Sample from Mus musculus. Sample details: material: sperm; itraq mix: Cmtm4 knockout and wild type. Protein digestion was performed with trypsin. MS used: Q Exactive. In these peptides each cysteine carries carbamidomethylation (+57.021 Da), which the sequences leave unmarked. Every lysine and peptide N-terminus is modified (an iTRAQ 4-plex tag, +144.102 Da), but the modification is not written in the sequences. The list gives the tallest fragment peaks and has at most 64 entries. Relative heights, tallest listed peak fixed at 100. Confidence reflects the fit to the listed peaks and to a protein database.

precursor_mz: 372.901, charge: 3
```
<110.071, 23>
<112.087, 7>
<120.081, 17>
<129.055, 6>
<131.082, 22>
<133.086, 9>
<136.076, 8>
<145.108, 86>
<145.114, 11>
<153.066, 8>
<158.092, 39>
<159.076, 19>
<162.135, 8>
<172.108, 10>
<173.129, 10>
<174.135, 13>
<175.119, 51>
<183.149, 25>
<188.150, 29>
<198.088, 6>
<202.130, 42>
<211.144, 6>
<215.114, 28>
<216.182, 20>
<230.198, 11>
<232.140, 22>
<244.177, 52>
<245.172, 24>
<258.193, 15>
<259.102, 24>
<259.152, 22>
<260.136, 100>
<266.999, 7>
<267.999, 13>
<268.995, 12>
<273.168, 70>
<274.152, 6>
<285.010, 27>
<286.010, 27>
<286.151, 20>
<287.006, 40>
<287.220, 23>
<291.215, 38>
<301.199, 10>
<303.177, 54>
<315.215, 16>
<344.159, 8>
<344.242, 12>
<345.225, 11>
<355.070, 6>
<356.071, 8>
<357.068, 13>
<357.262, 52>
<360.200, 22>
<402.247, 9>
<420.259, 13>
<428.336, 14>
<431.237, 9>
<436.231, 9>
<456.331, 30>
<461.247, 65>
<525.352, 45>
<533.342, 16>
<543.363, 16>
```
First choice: VLVSLSAAGR
Match confidence: high, 99%
Modifications: only the fixed ones | Molecular formula: C46[13C]3H89N14[15N]O14 | Calculated monoisotopic mass: 1115.6784 Da | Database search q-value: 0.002 | Source protein: Annexin A4 (Anxa4, P97429) | Organism: Mus musculus | Observed mass: 1115.681 Da | Order not shown by the fragments: S6-A7
Labelled peaks: 112.087 [Imm-R-NH3] | 145.108 [intact tag] | 158.092 [y1-NH3] | 175.119 [y1] | 215.114 [y2-NH3] | 216.182 [a1] | 232.140 [y2] | 244.177 [b1] | 286.151 [y3-NH3] | 303.177 [y3] | 357.262 [b2] | 428.336 [a3] | 456.331 [b3] | 461.247 [y5] | 525.352 [b4-H2O] | 543.363 [b4]